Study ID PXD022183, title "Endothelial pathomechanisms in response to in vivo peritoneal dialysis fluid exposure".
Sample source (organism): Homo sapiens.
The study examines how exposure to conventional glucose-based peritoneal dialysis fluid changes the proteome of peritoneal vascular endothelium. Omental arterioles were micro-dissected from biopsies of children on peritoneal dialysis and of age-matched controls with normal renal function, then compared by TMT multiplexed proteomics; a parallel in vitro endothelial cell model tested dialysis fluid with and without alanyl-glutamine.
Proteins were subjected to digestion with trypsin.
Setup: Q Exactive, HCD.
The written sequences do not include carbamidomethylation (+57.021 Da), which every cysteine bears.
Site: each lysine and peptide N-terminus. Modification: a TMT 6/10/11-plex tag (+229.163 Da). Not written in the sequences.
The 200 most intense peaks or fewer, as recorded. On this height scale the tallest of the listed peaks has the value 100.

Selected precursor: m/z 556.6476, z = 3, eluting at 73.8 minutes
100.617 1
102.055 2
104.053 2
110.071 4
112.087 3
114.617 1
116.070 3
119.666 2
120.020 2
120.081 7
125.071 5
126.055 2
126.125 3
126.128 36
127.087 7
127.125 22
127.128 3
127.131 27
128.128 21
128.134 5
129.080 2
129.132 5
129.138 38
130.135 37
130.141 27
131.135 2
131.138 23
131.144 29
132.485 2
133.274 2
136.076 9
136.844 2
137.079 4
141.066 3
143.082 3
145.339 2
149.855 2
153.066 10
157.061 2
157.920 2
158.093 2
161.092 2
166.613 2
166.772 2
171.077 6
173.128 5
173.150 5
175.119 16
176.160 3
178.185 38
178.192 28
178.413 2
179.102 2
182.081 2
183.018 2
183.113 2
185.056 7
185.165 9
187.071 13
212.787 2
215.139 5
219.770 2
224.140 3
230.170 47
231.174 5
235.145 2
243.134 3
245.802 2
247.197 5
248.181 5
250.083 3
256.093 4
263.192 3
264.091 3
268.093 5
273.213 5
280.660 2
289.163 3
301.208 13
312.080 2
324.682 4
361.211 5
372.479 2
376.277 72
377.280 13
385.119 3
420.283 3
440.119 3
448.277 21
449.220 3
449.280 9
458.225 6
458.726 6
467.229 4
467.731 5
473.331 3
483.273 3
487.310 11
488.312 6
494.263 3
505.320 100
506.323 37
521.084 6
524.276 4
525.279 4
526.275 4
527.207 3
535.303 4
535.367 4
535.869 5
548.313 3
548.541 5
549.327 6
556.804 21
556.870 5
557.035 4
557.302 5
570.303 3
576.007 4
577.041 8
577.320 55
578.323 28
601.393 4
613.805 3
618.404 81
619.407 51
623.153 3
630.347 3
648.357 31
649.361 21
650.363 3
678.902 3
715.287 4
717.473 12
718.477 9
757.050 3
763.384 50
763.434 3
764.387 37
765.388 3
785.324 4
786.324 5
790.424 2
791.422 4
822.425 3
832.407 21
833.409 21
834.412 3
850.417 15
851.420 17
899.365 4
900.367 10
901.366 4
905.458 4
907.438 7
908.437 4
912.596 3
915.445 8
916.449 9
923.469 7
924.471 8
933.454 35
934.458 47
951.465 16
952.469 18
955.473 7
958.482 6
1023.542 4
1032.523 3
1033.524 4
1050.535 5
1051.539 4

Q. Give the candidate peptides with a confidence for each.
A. AFEADSTVIEK
Confidence: 0.99

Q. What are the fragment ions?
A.
102.055: E immonium
120.081: F immonium
126.125: reporter ion
126.128: reporter ion
127.125: reporter ion
127.128: reporter ion
127.131: reporter ion
128.128: reporter ion
128.134: reporter ion
129.132: reporter ion
129.138: reporter ion
130.135: reporter ion
130.141: reporter ion
131.135: reporter ion
131.138: reporter ion
131.144: reporter ion
187.071: int. AD
215.139: int. IE-CO
230.170: whole tag
231.174: whole tag 13C
243.134: int. IE
273.213: a_1
301.208: b_1
376.277: y_1
377.280: y_1 13C
420.283: a_2
448.277: b_2
449.280: b_2 13C
487.310: y_2-H2O
488.312: y_2-H2O 13C
505.320: y_2
506.323: y_2 13C
549.327: a_3
577.320: b_3
578.323: b_3 13C
618.404: y_3
619.407: y_3 13C
630.347: b_4-H2O
648.357: b_4
649.361: b_4 13C
650.363: b_4 13C2
717.473: y_4
718.477: y_4 13C
763.384: b_5
764.387: b_5 13C
765.388: b_5 13C2
822.425: a_6
832.407: b_6-H2O
833.409: b_6-H2O 13C
834.412: b_6-H2O 13C2
850.417: b_6
923.469: a_7
933.454: b_7-H2O
951.465: b_7
952.469: b_7 13C
1032.523: b_8-H2O
1050.535: b_8
1051.539: b_8 13C

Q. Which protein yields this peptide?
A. Utrophin (UTRN, P46939), residues 1020 to 1030.